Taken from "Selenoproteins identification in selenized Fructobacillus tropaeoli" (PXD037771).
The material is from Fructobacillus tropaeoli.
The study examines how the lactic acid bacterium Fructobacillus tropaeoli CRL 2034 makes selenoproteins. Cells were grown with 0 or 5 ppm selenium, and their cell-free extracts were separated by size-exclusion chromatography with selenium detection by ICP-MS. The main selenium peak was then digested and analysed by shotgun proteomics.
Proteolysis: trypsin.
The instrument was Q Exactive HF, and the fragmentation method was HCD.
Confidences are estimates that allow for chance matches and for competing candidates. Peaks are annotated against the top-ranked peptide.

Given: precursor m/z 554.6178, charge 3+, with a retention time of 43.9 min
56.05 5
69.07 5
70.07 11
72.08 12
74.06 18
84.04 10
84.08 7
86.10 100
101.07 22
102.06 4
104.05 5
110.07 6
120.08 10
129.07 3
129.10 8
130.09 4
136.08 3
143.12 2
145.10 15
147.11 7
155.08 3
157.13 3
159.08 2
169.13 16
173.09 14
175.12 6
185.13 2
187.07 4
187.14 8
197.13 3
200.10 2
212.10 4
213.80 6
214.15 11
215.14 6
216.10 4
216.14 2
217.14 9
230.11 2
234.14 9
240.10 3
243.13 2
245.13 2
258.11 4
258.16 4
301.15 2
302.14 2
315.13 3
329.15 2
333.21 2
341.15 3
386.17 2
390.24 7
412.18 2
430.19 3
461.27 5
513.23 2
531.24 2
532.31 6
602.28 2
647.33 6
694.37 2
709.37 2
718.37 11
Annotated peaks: 72.08 is Imm-V; 74.06 is y1^2; 84.04 is Imm-E-18; 84.08 is Imm-K-17; 86.10 is Imm-L/I; 101.07 is Imm-Q; 102.06 is Imm-E; 129.07 is AG internal; 129.10 is y1-18; 130.09 is y1-17; 145.10 is a2; 147.11 is y1; 155.08 is b2-18; 157.13 is IA-28 internal; 159.08 is AD-28 internal; 173.09 is b2; 185.13 is IA internal; 187.07 is AD internal; 187.14 is TI-28 internal; 197.13 is TI-18 internal; 200.10 is AQ internal; 212.10 is QT-18 internal; 215.14 is TI internal; 216.14 is y2-18; 230.11 is QT internal; 234.14 is y2; 240.10 is EQ-18 internal; 258.11 is EQ internal; 301.15 is QTA internal; 302.14 is b3; 315.13 is DAAG internal; 329.15 is AEQ internal; 333.21 is y3; 390.24 is y4; 412.18 is b4-18; 430.19 is b4; 461.27 is y5; 513.23 is b5-18; 531.24 is b5; 532.31 is y6; 602.28 is b6; 647.33 is y7; 718.37 is y8
Possible sequences:
- TAEQTAQTIADAAGVSK (99%)
Elemental formula: C68H116N20O28
Precursor error: +2.9 ppm
Explained intensity: 75%
Bonds covered: 13 of 16
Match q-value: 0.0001
Neutral mass: 1660.832 Da
Stretches of unproven order: T1-A2, Q7-I9